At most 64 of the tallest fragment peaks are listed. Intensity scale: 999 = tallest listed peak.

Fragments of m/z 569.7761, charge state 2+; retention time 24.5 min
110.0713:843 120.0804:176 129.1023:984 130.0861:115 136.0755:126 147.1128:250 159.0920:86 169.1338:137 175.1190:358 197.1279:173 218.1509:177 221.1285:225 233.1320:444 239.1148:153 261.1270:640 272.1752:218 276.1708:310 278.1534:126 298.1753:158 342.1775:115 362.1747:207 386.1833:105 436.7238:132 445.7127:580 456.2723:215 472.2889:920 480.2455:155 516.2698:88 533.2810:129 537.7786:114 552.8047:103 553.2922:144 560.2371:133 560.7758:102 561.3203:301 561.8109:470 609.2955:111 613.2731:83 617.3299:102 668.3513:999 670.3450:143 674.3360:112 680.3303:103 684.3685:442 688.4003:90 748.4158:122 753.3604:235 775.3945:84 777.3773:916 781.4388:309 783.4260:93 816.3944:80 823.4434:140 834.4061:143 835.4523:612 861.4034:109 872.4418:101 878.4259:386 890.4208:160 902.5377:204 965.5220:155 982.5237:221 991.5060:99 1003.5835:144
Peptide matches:
* M(+15.99)LTPAEFDAK (99%)
Modifications: oxidation on M1
Error: +0.0 ppm
Bonds covered: 7 of 9
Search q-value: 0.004
Measured neutral mass: 1137.538 Da
Termini: one end was not made by the enzyme
Annotation:
y(1)	147.11
y(2)	218.15
y(4)	480.25
y(6)	680.33
y(7)	777.38
y(8)	878.43
y(9)	991.51
b(2)	261.13
b(3)	362.17
y(1)-H2O	129.10
y(1)-NH3	130.09
y(8)-NH3	861.40
b(2)-CH4SO	197.13
b(3)-CH4SO	298.18
a(2)	233.13
p-CH4SO^2+	537.78
p-H2O^2+	560.78
internal-PAEFD	560.24
imm F	120.08

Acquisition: Species sampled: Scophthalmus maximus. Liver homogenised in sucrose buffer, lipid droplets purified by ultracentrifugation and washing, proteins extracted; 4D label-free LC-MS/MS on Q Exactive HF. Sample conditions: material: liver lipid droplets; time: 48 hours post-injection; treatment: PBS injection (control). Protease: trypsin. Acquisition: HCD on Q Exactive HF.